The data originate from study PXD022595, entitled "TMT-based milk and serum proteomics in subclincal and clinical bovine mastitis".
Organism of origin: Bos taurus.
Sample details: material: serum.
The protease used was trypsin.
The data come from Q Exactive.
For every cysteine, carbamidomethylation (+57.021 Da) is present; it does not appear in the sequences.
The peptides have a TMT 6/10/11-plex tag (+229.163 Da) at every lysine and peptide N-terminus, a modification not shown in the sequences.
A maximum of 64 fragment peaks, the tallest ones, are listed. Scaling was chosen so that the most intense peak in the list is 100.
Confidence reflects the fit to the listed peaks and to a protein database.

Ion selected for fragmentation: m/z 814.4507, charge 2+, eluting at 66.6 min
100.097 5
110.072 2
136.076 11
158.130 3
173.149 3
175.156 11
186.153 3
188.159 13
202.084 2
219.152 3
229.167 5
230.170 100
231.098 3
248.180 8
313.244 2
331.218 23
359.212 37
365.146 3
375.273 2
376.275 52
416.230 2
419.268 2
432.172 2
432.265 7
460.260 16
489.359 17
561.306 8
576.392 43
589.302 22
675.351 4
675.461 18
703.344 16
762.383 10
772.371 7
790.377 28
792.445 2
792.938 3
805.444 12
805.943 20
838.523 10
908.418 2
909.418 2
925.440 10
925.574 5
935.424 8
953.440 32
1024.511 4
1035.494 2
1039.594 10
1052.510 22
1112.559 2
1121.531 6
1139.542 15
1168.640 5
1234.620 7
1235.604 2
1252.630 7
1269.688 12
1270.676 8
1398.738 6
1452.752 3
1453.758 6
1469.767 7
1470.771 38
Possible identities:
  ETENSYVSLK - very strong
PTMs: only the fixed ones | Molecular formula: C66[13C]8H120N14[15N]2O24 | Monoisotopic mass: 1626.8870 Da | Error: -0.1 ppm | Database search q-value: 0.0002 | Neutral mass: 1626.887 Da | Residues the ladder does not order: none
Peak identities:
| m/z | ion |
|---|---|
| 136.076 | imm(Y) |
| 202.084 | NS internal |
| 230.170 | intact tag |
| 231.098 | TE internal |
| 331.218 | a1 |
| 359.212 | b1 |
| 365.146 | NSY internal |
| 376.275 | y1 |
| 432.172 | TENS internal |
| 432.265 | a2 |
| 460.260 | b2 |
| 489.359 | y2 |
| 561.306 | a3 |
| 576.392 | y3 |
| 589.302 | b3 |
| 675.351 | a4 |
| 675.461 | y4 |
| 703.344 | b4 |
| 762.383 | a5 |
| 772.371 | b5-H2O |
| 790.377 | b5 |
| 805.444 | parent-H2O^2 |
| 805.943 | parent-NH3^2 |
| 838.523 | y5 |
| 925.440 | a6 |
| 935.424 | b6-H2O |
| 953.440 | b6 |
| 1024.511 | a7 |
| 1039.594 | y7 |
| 1052.510 | b7 |
| 1121.531 | b8-H2O |
| 1139.542 | b8 |
| 1168.640 | y8 |
| 1234.620 | b9-H2O |
| 1235.604 | b9-NH3 |
| 1252.630 | b9 |
| 1269.688 | y9 |